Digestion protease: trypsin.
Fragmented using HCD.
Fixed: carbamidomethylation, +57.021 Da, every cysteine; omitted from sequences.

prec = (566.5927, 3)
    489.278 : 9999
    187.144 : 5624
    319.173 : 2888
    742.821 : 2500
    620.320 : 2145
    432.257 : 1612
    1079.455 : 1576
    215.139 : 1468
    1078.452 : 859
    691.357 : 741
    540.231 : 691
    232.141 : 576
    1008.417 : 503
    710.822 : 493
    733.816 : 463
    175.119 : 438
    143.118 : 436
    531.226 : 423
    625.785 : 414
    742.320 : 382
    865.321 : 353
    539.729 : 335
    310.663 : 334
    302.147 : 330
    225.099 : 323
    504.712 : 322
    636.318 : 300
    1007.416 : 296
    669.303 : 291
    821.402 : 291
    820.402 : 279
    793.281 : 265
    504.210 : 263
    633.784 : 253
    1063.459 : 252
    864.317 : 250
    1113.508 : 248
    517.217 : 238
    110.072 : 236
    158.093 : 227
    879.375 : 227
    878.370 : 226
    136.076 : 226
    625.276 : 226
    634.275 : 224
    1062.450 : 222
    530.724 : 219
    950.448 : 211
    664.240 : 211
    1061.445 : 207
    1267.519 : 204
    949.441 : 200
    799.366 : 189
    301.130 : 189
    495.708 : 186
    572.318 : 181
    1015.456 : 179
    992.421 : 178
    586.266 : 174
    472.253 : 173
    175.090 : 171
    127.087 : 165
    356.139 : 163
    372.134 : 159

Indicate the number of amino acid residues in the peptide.
The peptide has 15 residues.

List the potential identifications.
TLM(+15.99)SHYEEAMGLSGR
Estimated confidence: almost certain

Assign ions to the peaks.
110.072 [imm H], 136.076 [imm Y], 158.093 [y1-NH3], 175.119 [y1], 187.144 [a2], 215.139 [b2], 225.099 [internal-SH], 232.141 [y2], 301.130 [internal-HY], 302.147 [y3-NH3], 310.663 [y6^2], 319.173 [y3], 372.134 [internal-M(+15.99)SH], 432.257 [y4], 472.253 [y5-NH3], 489.278 [y5], 504.210 [b8^2], 504.712 [b8^2 isotope], 530.724 [b9-H2O^2], 539.729 [b9^2], 586.266 [b5], 620.320 [y6], 691.357 [y7], 733.816 [b13^2], 742.320 [y13^2], 820.402 [y8], 821.402 [y8 isotope], 878.370 [b7], 879.375 [b7 isotope], 949.441 [y9], 950.448 [y9 isotope], 1007.416 [b8], 1078.452 [b9]

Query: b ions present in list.
b2, b5, b7, b8, b9 and b13.

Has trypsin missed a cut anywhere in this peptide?
Zero.